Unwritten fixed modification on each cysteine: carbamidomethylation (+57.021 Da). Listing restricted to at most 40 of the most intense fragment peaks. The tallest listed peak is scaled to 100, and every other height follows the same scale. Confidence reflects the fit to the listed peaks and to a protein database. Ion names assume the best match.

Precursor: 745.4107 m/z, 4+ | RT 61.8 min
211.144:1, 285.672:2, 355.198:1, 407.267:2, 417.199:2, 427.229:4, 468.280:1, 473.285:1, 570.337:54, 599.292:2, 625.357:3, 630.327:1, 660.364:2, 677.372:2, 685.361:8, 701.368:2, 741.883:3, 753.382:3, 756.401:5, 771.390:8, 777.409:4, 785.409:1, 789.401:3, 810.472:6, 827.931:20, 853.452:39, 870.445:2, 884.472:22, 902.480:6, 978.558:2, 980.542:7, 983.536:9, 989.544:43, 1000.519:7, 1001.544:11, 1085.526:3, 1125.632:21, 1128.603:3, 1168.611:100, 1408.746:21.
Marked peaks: 473.285 y4, 570.337 y5, 285.672 y5++, 685.361 y6, 756.401 y7, 853.452 y8, 427.229 y8++, 1000.519 y9, 1168.611 y11, 677.372 y13++, 741.883 y14++, 777.409 y15++, 827.931 y16++, 884.472 y17++, 989.544 y19++, 660.364 b7, 789.401 b8, 902.480 b9, 1001.544 b10, 980.542 y19-H2O++, 355.198 b4-H2O, 468.280 b5-H2O, 771.390 b8-H2O, 983.536 b10-H2O, 211.144 int. PL, 417.199 int. ISSE, 625.357 int. PLLTAE
Top candidate: ALTSISSELVPLLTAEGKPAFPADPAVQR
Conf.: 99%
Chemical formula: C134H220N34O42; Mass error: +0.4 ppm; Backbone bonds with an ion: 16 of 28; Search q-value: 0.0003; Organism: Clavibacter nebraskensis; Measured neutral mass: 2977.614 Da; Stretches of unproven order: A1-S7, P11-L12, G17-K18, P19-A20, A26-R29

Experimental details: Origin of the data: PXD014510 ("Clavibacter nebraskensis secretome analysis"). Sample organism: Clavibacter nebraskensis NCPPB 2581. Sample conditions: material: bacterial secretome; strain: DOAB232 (weakly aggressive); medium: tomato xylem sap (non-host). Cleavage enzyme: trypsin. These spectra were measured on Q Exactive.